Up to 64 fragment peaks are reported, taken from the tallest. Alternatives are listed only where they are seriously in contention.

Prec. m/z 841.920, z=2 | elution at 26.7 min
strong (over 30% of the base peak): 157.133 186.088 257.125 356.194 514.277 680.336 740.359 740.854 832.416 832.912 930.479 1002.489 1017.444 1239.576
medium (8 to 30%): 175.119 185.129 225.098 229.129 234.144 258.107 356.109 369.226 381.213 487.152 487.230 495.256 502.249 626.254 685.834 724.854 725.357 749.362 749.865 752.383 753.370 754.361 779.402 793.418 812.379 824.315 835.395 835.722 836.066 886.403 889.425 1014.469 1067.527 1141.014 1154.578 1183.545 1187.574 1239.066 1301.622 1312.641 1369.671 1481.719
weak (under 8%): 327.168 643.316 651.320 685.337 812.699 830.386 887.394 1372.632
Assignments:
- 234.144: y2
- 381.213: y3
- 495.256: y4
- 680.336: y6
- 793.418: y7
- 930.479: y8
- 1067.527: y9
- 1154.578: y10
- 1312.641: y12
- 1369.671: y13
- 685.337: y13(2+)
- 749.362: y14(2+)
- 185.129: b2
- 889.425: b9
- 1301.622: b13
- 651.320: b13(2+)
- 724.854: b14(2+)
- 740.359: y14-18(2+)
- 740.854: y14-17(2+)
- 157.133: a2
- 832.416: p-18(2+)
- 832.912: p-17(2+)
- 356.194: IQGG internal
- 685.834: y13(2+) M+1
- 725.357: b14(2+) M+1
- 749.865: y14(2+) M+1
What it could be: {"AIQGGTSHHLGQNFSK at M+1": "fairly high, 90%"}
PTMs: none; Chemical formula: C72H112N24O23; Calculated mass: 1680.8332 Da; Matched intensity: 46%; Bond coverage: 11 of 15; Protein: Bifunctional glutamate/proline--tRNA ligase (EPRS1, P07814); Species: Homo sapiens; Precursor neutral mass: 1681.825 Da (M+1 peak)

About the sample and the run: The sample was obtained from Homo sapiens. For digestion, trypsin was used. Fragmented by HCD.